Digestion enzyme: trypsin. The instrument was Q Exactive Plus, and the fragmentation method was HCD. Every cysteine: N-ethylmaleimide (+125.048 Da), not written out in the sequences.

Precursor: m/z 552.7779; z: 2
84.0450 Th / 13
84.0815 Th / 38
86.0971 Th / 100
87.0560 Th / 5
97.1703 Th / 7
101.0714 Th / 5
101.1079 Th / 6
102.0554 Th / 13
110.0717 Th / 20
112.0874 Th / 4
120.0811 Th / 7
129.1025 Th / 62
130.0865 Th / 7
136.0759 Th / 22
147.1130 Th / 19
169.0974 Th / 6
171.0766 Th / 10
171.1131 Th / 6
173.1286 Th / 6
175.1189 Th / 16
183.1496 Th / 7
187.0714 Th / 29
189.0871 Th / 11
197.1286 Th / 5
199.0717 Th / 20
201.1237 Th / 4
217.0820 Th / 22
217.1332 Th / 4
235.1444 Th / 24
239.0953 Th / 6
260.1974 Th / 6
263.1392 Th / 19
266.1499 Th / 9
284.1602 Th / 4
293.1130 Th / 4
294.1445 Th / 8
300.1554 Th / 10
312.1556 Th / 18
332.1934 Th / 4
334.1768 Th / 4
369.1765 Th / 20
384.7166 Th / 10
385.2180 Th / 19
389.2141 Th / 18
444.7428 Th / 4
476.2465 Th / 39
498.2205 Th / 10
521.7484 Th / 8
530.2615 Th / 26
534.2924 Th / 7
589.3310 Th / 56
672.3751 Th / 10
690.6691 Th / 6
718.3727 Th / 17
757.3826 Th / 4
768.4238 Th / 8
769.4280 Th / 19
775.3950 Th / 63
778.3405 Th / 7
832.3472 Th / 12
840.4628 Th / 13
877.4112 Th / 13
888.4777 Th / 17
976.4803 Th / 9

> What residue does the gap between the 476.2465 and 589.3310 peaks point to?
The peaks are 113.0845 apart, matching leucine or isoleucine (L/I) with residue mass 113.0841.

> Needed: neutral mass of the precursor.
Result 1103.541 Da; calc: (m/z − 1.00728) × 2.

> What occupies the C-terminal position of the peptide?
Lysine, i.e. K.

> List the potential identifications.
- ESLGELSGGQK	very high, 99%

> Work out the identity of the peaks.
E-H2O immonium 84.05, K-NH3 immonium 84.08, L/I immonium 86.10, Q immonium 101.07, K immonium 101.11, a1+ 102.06, y1-H2O+ 129.10, y1-NH3+ 130.09, y1+ 147.11, internal-LG 171.11, internal-SL-CO 173.13, internal-GE 187.07, a2+ 189.09, b2-H2O+ 199.07, internal-SL 201.12, b2+ 217.08, internal-LGE 300.16, b3-H2O+ 312.16, y3+ 332.19, b4-H2O+ 369.18, y4+ 389.21, y9++ 444.74, y5+ 476.25, b5-H2O+ 498.22, y6+ 589.33, y7+ 718.37, y8-H2O+ 757.38, y8+ 775.40, y9+ 888.48

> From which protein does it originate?
LD32453p (Q4QQB8), residues 1089 to 1099; number of other genes with the same peptide: 1.